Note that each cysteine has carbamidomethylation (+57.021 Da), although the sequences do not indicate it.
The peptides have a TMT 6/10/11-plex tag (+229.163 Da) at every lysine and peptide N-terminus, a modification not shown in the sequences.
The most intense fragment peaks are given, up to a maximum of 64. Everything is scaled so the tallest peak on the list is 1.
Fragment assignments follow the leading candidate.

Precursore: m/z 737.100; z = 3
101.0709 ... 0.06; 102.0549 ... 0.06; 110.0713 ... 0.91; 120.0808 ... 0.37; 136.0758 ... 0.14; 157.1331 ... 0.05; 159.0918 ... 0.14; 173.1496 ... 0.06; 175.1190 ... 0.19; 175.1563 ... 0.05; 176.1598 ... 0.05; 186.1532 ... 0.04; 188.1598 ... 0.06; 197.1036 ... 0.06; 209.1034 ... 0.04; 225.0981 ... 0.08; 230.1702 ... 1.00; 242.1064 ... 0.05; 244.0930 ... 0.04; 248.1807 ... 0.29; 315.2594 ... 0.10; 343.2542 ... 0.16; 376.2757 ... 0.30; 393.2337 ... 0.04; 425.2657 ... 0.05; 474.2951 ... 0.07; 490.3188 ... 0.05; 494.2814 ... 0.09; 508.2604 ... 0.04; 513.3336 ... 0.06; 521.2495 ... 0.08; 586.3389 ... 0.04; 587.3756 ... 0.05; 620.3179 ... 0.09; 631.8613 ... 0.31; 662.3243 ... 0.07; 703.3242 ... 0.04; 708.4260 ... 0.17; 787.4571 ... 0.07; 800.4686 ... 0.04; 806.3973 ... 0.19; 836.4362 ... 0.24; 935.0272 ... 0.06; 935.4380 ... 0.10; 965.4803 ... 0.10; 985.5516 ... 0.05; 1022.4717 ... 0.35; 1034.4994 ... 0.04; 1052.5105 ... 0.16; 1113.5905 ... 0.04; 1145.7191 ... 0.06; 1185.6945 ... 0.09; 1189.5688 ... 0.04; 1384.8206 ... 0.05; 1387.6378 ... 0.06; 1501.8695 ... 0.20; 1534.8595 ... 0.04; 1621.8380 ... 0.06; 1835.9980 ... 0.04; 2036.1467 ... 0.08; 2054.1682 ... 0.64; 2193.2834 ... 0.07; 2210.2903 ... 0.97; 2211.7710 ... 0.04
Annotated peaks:
mz,ion
102.0549,imm(E)
120.0808,imm(F)
230.1702,intact tag
315.2594,a1
343.2542,b1
376.2757,y1
474.2951,b2
490.3188,y2
708.4260,y4
787.4571,b5
1501.8695,b9
1534.8595,y9-NH3
Proposed peptide: IMALEKLEDAFNK (secure, 98%)
Modifications: only the fixed ones
Elemental formula: C92[13C]12H172N19[15N]3O27S
Cleavages seen: 6 of 12
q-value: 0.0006
From protein: Filamin A-interacting protein 1-like (FILIP1L, Q4L180)
Stretches of unproven order: A3-E5, K6-D9, A10-F11

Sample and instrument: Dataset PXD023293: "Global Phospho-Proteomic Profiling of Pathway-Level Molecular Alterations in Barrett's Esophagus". The material is from Homo sapiens. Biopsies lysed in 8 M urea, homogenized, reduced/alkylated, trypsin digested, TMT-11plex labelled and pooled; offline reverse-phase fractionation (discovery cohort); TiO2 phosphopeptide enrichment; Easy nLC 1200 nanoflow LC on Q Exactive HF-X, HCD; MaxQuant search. Conditions of this sample: material: esophageal biopsy; multiplexed: Barrett's esophagus, paired adjacent normal and non-Barrett's control biopsies. Protease: trypsin. Instrument = Q Exactive HF-X. Fragments with a clear isotope pattern were recalculated as singly charged ions.